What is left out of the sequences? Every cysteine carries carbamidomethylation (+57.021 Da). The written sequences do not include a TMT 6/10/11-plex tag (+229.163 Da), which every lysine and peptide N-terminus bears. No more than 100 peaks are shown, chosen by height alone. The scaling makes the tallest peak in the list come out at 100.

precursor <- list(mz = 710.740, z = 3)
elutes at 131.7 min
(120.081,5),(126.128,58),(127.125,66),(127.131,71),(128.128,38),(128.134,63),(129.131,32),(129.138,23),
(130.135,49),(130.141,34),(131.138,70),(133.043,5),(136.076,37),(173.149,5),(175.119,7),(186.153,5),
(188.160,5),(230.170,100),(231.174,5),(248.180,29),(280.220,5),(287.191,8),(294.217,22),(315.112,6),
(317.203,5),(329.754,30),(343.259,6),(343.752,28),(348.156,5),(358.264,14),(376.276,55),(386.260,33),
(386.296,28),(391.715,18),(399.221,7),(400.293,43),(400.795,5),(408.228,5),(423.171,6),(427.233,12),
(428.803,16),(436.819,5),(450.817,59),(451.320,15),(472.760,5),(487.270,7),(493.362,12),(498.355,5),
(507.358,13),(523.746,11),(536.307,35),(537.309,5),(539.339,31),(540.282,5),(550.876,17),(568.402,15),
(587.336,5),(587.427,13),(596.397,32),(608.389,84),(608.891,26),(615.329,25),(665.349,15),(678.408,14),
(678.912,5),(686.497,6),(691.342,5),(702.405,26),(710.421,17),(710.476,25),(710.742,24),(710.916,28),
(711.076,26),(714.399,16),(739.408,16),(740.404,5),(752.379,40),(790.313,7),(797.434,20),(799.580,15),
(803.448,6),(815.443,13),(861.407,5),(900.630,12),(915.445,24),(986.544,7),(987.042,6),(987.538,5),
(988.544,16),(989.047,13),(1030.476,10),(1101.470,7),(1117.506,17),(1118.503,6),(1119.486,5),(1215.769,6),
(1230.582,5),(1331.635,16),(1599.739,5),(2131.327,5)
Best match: KVITISDYSECK
Certainty: 99%
Modified residues: only the fixed ones; Elemental formula: C86[13C]12H163N18[15N]3O28S; Intensity explained: 66%; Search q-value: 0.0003; Residues the ladder does not order: none
Ion assignments: 376.276 [y1 +K], 536.307 [y2 +C], 665.349 [y3 +E], 752.379 [y4 +S], 915.445 [y5 +Y], 1030.476 [y6 +D], 1117.506 [y7 +S], 1230.582 [y8 +I], 1331.635 [y9 +T], 587.427 [b1 +K], 294.217 [b1(2+)], 686.497 [b2 +V], 343.752 [b2(2+)], 799.580 [b3 +I], 400.293 [b3(2+)], 900.630 [b4 +T], 450.817 [b4(2+)], 507.358 [b5(2+) +I], 550.876 [b6(2+) +S], 1215.769 [b7 +D], 608.389 [b7(2+)], 358.264 [y1-18], 498.355 [b5-18(2+)], 710.742 [precursor(3+)], 133.043 [Imm-C(cam)], 136.076 [Imm-Y], 230.170 [tag ion], 126.128 [reporter ion], 127.125 [reporter ion], 127.131 [reporter ion], 128.128 [reporter ion], 128.134 [reporter ion], 129.131 [reporter ion], 129.138 [reporter ion], 130.135 [reporter ion], 130.141 [reporter ion], 131.138 [reporter ion], 231.174 [tag ion M+1], 400.795 [b3(2+) M+1], 451.320 [b4(2+) M+1], 537.309 [y2 M+1], 608.891 [b7(2+) M+1], 711.076 [precursor(3+) M+1], 1118.503 [y7 M+1]

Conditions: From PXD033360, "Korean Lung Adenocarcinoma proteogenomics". Organism(s): Homo sapiens. Sample details: material: lung tissue; clinical group: never-smoker lung adenocarcinoma without EGFR or ALK alteration; extract: tryptic peptides, high-pH reversed-phase fraction, global proteome; fraction: 15. Digestion enzyme: trypsin. Measured on Q Exactive (HCD).